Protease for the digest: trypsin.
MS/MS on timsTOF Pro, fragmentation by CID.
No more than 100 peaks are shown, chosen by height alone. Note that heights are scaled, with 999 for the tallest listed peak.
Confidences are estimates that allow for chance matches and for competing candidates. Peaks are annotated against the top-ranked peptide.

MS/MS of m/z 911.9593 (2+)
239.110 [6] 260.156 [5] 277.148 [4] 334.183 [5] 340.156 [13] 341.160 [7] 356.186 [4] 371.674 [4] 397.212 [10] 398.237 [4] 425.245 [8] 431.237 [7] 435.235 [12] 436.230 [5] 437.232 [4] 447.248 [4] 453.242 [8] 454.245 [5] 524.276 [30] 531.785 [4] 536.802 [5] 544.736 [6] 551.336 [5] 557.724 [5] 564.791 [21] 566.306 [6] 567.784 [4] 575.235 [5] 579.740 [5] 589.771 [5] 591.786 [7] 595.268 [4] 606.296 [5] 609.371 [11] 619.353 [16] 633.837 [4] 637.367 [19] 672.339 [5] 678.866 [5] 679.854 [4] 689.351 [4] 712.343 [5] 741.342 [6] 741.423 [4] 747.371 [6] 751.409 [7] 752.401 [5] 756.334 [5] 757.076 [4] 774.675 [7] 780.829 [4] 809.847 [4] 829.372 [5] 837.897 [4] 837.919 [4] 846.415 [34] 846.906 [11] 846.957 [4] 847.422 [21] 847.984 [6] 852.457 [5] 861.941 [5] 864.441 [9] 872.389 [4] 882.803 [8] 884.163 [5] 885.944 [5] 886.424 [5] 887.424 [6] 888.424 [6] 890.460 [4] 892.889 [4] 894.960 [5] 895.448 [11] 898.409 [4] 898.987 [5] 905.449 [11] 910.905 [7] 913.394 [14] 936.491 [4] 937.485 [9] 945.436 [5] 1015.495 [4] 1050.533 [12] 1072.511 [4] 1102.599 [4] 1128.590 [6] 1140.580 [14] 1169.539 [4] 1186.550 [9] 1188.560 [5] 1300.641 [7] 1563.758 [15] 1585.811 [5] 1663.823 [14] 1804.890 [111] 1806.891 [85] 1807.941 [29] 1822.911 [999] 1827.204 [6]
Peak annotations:
260.156  y2
397.212  y3
672.339  y5
887.424  y7
1072.511  y9
1186.550  y10
239.110  b2
340.156  b3
453.242  b4
524.276  b5
637.367  b6
751.409  b7
936.491  b9
1050.533  b10
1563.758  b14
846.415  b15^2
1169.539  y10-NH3
435.235  b4-H2O
619.353  b6-H2O
567.784  b11-NH3^2
837.897  b15-NH3^2
609.371  a6
1822.911  p
454.245  b4+i
888.424  y7+i
Suggested sequence: THTIAINNANTFQHQL (very likely, 90%)
Modified residues: none
Monoisotopic mass: 1821.9122 Da
Precursor error: -4.5 ppm
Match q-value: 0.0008
Neutral mass: 1821.904 Da
Termini: one end was not made by the enzyme
Order not fixed by the main ion series: T1-H2, N8-A9, F12-Q13